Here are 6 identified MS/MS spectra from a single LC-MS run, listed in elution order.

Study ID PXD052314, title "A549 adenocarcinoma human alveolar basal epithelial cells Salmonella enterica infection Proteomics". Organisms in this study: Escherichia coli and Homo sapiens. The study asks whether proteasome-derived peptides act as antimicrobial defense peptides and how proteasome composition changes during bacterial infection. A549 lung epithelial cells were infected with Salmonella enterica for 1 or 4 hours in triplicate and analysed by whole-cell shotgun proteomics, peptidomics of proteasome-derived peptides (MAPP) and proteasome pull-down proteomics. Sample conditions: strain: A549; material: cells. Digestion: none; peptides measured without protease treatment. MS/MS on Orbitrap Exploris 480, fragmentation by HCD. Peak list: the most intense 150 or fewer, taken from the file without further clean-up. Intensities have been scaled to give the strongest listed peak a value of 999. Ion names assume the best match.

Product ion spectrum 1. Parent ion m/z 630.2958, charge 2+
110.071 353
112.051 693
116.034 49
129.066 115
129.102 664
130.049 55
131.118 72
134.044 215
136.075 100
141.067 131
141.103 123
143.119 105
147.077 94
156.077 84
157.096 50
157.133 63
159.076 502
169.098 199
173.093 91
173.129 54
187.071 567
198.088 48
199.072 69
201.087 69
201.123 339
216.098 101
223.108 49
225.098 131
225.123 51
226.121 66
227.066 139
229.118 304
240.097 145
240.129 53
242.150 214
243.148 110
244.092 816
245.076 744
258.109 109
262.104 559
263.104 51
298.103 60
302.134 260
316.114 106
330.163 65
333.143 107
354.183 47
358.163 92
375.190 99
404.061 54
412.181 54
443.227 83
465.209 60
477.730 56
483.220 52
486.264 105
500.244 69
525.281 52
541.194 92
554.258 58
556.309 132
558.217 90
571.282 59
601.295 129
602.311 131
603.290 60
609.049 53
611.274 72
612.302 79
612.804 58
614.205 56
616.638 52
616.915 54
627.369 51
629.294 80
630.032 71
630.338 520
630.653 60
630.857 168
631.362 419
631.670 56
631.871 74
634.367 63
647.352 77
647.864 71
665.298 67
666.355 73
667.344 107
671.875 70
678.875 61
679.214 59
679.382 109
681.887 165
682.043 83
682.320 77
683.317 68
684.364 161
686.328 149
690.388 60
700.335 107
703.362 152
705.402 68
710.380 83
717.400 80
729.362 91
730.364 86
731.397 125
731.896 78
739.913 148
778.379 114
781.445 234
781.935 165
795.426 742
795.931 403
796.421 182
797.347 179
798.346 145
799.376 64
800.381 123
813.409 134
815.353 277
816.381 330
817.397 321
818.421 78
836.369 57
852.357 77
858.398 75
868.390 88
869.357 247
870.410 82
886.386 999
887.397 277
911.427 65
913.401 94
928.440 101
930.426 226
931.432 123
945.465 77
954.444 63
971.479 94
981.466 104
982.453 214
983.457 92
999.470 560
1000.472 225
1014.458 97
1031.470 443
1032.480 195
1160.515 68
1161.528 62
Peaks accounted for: y1 at 134.044; y4 at 486.264; y5 at 601.295; y6 at 729.362; y7 at 816.381; y9 at 1031.470; y10 at 1160.515; b2 at 229.118; b3 at 330.163; b8 at 930.426; y1-18 at 116.034; y9-17 at 1014.458; b8-17 at 913.401; a2 at 201.123; y6+i at 730.364; b8+i at 931.432; y9+i at 1032.480; y10+i at 1161.528
Best candidate: VETNSQDRPVD (confidence 0.90)

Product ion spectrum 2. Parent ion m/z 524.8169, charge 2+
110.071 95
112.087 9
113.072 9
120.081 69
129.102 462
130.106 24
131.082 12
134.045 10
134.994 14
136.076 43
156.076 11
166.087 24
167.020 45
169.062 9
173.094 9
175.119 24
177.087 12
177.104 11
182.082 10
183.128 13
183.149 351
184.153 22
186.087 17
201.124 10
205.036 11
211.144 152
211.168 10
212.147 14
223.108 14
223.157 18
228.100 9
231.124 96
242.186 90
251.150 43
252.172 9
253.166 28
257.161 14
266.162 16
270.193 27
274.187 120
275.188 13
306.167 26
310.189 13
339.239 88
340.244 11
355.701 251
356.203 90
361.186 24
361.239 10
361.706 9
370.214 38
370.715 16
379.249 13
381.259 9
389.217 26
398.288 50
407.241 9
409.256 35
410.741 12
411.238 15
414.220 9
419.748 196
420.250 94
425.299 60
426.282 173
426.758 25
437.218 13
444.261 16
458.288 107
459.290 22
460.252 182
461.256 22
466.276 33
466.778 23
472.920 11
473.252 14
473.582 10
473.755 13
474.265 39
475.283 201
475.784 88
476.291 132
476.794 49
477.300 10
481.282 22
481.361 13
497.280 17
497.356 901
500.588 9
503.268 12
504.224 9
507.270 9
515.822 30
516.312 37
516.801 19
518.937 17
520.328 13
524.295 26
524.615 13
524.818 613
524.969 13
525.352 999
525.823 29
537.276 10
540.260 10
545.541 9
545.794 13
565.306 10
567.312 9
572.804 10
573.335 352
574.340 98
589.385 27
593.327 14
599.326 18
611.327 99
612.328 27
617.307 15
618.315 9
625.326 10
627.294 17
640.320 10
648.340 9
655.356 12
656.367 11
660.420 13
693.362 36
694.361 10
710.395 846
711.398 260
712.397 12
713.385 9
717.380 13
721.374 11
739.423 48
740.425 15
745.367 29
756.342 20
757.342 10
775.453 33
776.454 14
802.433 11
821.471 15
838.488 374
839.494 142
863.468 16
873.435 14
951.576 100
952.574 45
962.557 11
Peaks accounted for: y2 at 274.187; y3 at 389.217; y4 at 460.252; y5 at 573.335; y6 at 710.395; y6^2 at 355.701; y7 at 838.488; y7^2 at 419.748; y8 at 951.576; b2 at 211.144; b3 at 339.239; b5 at 589.385; b6 at 660.420; b7 at 775.453; b8^2 at 466.276; y2-17 at 257.161; y6-17 at 693.362; y7-17 at 821.471; y7-18^2 at 410.741; y7-17^2 at 411.238; b4-18 at 458.288; a2 at 183.149; p^2 at 524.818; HL-28 internal at 223.157; LK internal at 242.186; HL internal at 251.150; KH internal at 266.162; LKH internal at 379.249; HLAD internal at 437.218; imm H at 110.071; imm R-17 at 112.087; a2+i at 184.153; b2+i at 212.147; y2+i at 275.188; b3+i at 340.244; y6^2+i at 356.203; y7^2+i at 420.250; b4-18+i at 459.290; y4+i at 461.256; b8^2+i at 466.778; y5+i at 574.340; y6-17+i at 694.361; y6+i at 711.398; y6+2i at 712.397; b7+i at 776.454; y7+i at 839.494; y8+i at 952.574
Best candidate: PLKHLADRV (confidence 0.99)

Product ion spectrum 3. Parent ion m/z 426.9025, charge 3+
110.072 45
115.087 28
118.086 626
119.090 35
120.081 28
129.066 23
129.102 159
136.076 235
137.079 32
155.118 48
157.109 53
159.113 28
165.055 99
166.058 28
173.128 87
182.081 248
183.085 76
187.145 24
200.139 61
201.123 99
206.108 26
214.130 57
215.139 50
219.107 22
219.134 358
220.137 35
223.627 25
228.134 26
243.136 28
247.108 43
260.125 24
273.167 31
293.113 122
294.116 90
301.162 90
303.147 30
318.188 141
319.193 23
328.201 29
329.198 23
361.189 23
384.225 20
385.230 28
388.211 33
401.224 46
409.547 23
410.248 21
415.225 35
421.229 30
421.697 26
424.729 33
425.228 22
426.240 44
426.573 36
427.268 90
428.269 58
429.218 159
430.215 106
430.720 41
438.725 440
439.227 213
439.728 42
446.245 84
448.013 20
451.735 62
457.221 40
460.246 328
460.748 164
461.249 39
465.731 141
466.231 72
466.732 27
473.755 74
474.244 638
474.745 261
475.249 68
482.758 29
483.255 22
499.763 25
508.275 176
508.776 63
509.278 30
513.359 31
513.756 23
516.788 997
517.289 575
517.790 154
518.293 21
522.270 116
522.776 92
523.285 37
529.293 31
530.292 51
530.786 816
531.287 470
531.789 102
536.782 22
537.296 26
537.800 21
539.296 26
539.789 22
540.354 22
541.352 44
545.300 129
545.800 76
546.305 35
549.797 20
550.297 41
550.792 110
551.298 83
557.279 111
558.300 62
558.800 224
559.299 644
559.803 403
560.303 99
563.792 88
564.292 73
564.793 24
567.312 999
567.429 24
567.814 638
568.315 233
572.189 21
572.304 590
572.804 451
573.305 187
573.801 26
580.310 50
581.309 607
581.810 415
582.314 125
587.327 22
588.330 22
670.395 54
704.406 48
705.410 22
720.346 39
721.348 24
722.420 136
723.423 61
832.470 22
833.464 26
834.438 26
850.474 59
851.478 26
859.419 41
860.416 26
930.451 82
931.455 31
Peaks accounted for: y1 at 118.086; y2 at 219.134; y6 at 722.420; y7 at 850.474; b2 at 214.130; b3 at 301.162; b4 at 429.218; b5 at 557.279; b6 at 720.346; b7^2 at 438.725; b8^2 at 474.244; b9^2 at 530.786; b10^2 at 581.309; y2-18 at 201.123; y6-18 at 704.406; y7-18 at 832.470; b4-18^2 at 206.108; b7-17 at 859.419; b7-17^2 at 430.215; b8-17 at 930.451; b8-17^2 at 465.731; b9-17^2 at 522.270; b10-18^2 at 572.304; a3 at 273.167; a4 at 401.224; p-17^3 at 421.229; LT-28 internal at 187.145; LT internal at 215.139; imm Y at 136.076; y1+i at 119.090; imm Y+i at 137.079; y2+i at 220.137; b7-17^2+i at 430.720; b7^2+i at 439.227; b7^2+2i at 439.728; b8-17^2+i at 466.231; b8-17^2+2i at 466.732; b8^2+i at 474.745; b8^2+2i at 475.249; b9-17^2+i at 522.776; b9^2+i at 531.287; b9^2+2i at 531.789; b10-18^2+i at 572.804; b10-18^2+2i at 573.305; b10^2+i at 581.810; b10^2+2i at 582.314; y6-18+i at 705.410; b6+i at 721.348; y6+i at 723.423; y7+i at 851.478; b7-17+i at 860.416; b8-17+i at 931.455
Best candidate: RGSQQYRALTV (confidence 0.99)

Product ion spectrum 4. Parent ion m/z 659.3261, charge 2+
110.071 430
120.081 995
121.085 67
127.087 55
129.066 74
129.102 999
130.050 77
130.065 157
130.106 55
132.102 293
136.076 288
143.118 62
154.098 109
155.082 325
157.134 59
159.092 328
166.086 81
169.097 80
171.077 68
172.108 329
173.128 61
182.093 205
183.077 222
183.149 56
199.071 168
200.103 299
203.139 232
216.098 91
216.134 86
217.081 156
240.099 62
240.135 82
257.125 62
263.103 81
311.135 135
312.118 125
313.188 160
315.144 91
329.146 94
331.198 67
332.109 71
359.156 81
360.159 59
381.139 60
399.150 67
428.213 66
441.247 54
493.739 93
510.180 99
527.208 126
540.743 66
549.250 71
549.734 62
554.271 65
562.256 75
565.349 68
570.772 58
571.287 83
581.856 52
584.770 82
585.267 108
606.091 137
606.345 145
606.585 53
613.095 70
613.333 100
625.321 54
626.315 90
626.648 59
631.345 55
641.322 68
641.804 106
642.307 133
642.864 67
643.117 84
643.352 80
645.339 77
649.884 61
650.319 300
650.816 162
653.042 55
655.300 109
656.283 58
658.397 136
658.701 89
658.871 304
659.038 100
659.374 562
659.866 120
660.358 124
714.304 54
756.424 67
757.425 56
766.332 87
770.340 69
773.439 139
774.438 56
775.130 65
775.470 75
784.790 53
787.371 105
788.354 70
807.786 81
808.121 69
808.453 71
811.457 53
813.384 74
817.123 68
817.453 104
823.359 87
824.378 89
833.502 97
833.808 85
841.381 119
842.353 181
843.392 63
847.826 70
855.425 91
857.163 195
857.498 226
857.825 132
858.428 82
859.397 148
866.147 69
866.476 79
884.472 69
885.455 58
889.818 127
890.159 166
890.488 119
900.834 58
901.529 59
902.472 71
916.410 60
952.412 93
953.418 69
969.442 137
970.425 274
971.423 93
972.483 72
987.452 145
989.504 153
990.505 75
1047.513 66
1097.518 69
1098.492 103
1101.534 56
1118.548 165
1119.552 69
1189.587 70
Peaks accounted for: y1 at 132.102; y2 at 203.139; y3 at 331.198; y5 at 645.339; y6 at 773.439; y7 at 902.472; y8 at 989.504; y9 at 1118.548; y10 at 1189.587; b2 at 200.103; b3 at 329.146; b7 at 859.397; b8 at 987.452; y3-18 at 313.188; y4-18 at 441.247; y7-18 at 884.472; y7-17 at 885.455; y8-17 at 972.483; y9-17 at 1101.534; b2-18 at 182.093; b2-17 at 183.077; b3-18 at 311.135; b3-17 at 312.118; b4-17 at 399.150; b5-18 at 527.208; b6-18 at 655.300; b6-17 at 656.283; b7-18 at 841.381; b8-18 at 969.442; b8-17 at 970.425; b9-17 at 1098.492; b9-18^2 at 549.250; b10-18^2 at 584.770; b10-17^2 at 585.267; a2 at 172.108; p-18^2 at 650.319; imm W at 159.092; p-18^2+i at 650.816; y6+i at 774.438; b8-17+i at 971.423; y8+i at 990.505; y9+i at 1119.552
Best candidate: QAESEKWQQAL (confidence 0.99)

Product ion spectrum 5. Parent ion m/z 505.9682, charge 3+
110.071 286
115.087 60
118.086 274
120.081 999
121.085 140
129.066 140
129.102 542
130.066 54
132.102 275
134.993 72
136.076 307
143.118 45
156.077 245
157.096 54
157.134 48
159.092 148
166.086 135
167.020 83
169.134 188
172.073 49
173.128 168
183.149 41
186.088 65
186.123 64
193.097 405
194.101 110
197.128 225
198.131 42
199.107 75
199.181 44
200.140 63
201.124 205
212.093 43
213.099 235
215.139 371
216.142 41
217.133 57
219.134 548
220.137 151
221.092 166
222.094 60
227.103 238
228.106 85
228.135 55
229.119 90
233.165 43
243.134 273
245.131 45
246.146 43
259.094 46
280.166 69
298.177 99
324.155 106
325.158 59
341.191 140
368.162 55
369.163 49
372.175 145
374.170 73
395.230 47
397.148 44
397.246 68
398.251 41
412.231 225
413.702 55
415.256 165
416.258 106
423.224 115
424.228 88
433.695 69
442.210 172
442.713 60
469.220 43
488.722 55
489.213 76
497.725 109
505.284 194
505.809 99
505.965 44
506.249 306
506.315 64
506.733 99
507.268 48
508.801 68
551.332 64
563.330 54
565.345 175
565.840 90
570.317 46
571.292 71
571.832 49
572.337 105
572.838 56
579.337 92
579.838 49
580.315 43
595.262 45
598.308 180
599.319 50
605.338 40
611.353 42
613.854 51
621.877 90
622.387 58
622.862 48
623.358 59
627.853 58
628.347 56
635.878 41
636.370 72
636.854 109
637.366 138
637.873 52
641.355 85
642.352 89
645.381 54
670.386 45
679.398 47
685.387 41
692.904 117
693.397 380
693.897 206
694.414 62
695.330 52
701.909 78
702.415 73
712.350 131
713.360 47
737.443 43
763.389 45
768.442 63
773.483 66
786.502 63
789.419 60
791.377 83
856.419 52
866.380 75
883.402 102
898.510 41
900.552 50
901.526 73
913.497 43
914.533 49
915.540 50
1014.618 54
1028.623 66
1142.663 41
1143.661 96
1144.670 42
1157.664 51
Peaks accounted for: y1 at 132.102; y2 at 246.146; y11^2 at 701.909; b2 at 243.134; b3 at 372.175; b9 at 1157.664; b9^2 at 579.337; b10^2 at 635.878; b11^2 at 692.904; y2-18 at 228.135; y2-17 at 229.119; y8-17 at 1014.618; y11-17^2 at 693.397; a2 at 215.139; p^3 at 505.965; imm F at 120.081; imm F+i at 121.085; a2+i at 216.142; b9^2+i at 579.838; y11-17^2+i at 693.897; y11^2+i at 702.415
Best candidate: LEELQKRFILNL (confidence 0.90)

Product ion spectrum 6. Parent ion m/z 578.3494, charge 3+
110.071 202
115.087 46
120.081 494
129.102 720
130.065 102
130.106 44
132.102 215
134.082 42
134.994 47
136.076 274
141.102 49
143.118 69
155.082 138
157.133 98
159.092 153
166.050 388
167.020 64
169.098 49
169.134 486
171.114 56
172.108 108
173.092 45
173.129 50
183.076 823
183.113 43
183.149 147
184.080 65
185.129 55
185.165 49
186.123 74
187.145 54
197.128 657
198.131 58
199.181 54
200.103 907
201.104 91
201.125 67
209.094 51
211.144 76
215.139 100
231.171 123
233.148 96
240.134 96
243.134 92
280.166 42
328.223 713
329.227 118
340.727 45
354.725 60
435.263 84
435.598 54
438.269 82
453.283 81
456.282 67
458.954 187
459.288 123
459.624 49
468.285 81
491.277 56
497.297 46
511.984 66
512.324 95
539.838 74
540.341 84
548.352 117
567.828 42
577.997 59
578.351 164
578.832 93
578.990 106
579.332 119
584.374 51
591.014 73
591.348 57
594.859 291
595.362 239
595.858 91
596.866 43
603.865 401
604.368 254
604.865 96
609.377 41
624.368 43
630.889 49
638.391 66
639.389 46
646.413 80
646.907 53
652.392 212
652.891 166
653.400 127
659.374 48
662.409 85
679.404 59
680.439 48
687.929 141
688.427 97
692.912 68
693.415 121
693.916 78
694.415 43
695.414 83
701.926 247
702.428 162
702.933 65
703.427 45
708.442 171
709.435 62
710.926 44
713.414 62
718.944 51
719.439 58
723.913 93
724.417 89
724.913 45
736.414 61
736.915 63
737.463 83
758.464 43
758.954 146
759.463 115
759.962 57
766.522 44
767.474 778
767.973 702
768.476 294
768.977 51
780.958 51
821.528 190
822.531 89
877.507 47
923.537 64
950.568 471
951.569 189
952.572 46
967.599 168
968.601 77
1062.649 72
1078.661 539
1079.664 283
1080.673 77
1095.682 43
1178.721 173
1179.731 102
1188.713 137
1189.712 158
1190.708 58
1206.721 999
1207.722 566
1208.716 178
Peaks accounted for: y1 at 132.102; y2 at 231.171; y3 at 328.223; y4 at 456.282; y5 at 584.374; y6 at 713.414; y11^2 at 662.409; y12^2 at 718.944; y13^2 at 767.474; y13^3 at 511.984; b2 at 200.103; y4-18 at 438.269; y6-18 at 695.414; y13-18^2 at 758.464; y13-17^2 at 758.954; b2-17 at 183.076; a2 at 172.108; p^3 at 578.351; KQPV internal at 453.283; PLLREV internal at 708.442; b2-17+i at 184.080; b2+i at 201.104; y3+i at 329.227; y13^3+i at 512.324; y13-17^2+i at 759.463; y13-17^2+2i at 759.962; y13^2+i at 767.973; y13^2+2i at 768.476; y13^2+3i at 768.977
Best candidate: AQPLLREVLEKQPVL (confidence 0.99)